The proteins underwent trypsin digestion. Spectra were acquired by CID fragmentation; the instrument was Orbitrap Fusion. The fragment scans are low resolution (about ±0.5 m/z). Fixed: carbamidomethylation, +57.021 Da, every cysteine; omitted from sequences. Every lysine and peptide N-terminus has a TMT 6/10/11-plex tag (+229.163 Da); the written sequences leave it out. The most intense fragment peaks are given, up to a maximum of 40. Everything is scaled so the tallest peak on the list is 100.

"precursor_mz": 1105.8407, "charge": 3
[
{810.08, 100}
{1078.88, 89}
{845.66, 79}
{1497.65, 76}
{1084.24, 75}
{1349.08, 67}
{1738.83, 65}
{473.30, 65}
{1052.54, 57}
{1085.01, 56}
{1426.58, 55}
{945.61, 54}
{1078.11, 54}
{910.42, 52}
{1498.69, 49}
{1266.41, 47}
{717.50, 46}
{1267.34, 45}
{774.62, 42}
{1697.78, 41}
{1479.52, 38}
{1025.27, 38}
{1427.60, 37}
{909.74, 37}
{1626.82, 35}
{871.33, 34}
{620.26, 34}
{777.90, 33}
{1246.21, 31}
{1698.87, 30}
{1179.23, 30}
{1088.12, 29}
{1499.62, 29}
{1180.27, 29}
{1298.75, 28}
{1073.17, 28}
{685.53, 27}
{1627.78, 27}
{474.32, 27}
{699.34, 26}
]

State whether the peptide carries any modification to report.
Yes. Reportable: oxidation on M8.

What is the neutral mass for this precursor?
Applying (m/z − 1.00728) × 3 yields 3314.500 Da.

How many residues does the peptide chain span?
Length: 27 residues.

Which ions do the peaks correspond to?
473.30 = y4, 620.26 = y5, 1179.23 = y10, 1266.41 = y11, 1426.58 = y12, 1497.65 = y13, 1626.82 = y14, 1697.78 = y15, 699.34 = b4, 871.33 = b6, 717.50 = b10²⁺, 774.62 = b11²⁺, 810.08 = b12²⁺, 845.66 = b13²⁺, 910.42 = b14²⁺, 945.61 = b15²⁺, 1025.27 = b16²⁺, 1298.75 = b21²⁺, 1349.08 = b22²⁺, 1479.52 = b24²⁺, 474.32 = y4 M+1, 1267.34 = y11 M+1, 1427.60 = y12 M+1, 1498.69 = y13 M+1, 1627.78 = y14 M+1, 1698.87 = y15 M+1

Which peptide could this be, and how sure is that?
#1 NIIEATHM(ox)YDNAAEACSTTEEVFNSPR, 0.99